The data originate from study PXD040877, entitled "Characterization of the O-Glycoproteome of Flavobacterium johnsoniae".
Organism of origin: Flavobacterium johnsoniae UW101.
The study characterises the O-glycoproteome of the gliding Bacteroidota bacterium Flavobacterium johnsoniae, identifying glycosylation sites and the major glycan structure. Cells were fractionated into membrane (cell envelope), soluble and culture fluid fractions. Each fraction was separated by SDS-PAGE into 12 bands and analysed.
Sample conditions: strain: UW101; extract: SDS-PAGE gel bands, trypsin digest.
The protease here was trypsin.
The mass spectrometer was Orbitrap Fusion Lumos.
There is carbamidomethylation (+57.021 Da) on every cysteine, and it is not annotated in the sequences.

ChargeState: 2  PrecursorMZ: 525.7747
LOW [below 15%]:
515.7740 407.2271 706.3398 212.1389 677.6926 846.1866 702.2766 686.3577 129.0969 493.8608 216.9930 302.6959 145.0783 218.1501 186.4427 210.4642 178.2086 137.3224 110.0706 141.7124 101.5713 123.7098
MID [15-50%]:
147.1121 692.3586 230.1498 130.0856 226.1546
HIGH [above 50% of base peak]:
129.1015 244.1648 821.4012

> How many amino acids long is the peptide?
9 amino acid residues.

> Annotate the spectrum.
y1 +K (147.1121), y2 +P (244.1648), y3 +Y (407.2271), y6 +ADV (692.3586), y7 +E (821.4012), b2 +TK (230.1498), y1-18 (129.1015), y1-17 (130.0856), y2-18 (226.1546), b2-18 (212.1389)

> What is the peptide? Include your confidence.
{"TKEADVYPK": 0.99}

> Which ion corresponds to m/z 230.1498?
The identity of the m/z 230.1498 peak is b2: the first 2 residues (TK), charge 1+.

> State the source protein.
RagB/SusD domain protein (Fjoh_4195, A5FC59), residues 174 to 182.

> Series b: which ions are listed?
b2.

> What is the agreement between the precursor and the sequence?
The m/z calculates to 525.7769, so the error is -4.3 ppm.